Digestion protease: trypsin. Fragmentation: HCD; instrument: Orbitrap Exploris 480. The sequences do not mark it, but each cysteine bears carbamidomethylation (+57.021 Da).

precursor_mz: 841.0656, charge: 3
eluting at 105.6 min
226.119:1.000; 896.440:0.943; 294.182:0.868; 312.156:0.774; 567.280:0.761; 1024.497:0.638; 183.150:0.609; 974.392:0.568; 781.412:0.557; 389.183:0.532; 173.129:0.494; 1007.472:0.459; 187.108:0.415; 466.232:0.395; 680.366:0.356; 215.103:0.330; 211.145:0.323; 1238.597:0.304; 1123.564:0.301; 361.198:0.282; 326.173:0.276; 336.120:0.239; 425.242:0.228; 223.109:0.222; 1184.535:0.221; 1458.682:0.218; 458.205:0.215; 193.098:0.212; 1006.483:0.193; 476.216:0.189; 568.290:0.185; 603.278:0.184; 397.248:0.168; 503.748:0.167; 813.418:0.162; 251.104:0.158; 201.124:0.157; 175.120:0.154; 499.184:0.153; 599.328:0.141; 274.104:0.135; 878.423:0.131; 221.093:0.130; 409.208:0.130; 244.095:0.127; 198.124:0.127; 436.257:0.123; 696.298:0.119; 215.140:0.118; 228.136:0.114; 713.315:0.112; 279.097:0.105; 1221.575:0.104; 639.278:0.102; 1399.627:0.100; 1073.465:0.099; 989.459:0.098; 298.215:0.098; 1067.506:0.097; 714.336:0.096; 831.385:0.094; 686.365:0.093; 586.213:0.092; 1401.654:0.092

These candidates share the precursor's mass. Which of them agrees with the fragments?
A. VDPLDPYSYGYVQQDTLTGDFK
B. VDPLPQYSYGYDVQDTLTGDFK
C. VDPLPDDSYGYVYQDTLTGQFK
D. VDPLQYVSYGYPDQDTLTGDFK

VDPLPQYSYGYDVQDTLTGDFK, choice B.

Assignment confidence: near certain
Ions assigned: {"226.119": "int(PQ)", "896.440": "y8", "294.182": "y2", "312.156": "b3", "567.280": "y5", "1024.497": "y9", "183.150": "int(PL-CO)", "781.412": "y7", "389.183": "int(PQY)", "1007.472": "y9-NH3", "187.108": "a2", "466.232": "y4", "680.366": "y6", "215.103": "b2", "211.145": "int(PL)", "1238.597": "y11", "1123.564": "y10", "326.173": "int(DPL)", "336.120": "int(GYD)", "425.242": "b4", "223.109": "int(YS-CO)", "1458.682": "y13", "193.098": "int(YG-CO)", "1006.483": "y9-H2O", "476.216": "int(PQYS)", "397.248": "a4", "503.748": "y9-H2O²⁺", "813.418": "b7", "251.104": "int(YS)", "499.184": "int(YGYD)", "274.104": "int(TGD)", "878.423": "y8-H2O", "221.093": "int(YG)", "409.208": "y3", "244.095": "int(QD)", "198.124": "int(PQ-CO)", "436.257": "int(PLPQ)", "696.298": "int(PQYSYG)", "215.140": "int(TL)", "228.136": "int(VQ)", "279.097": "int(YD)", "1221.575": "y11-NH3", "639.278": "int(PQYSY)", "1401.654": "y12"}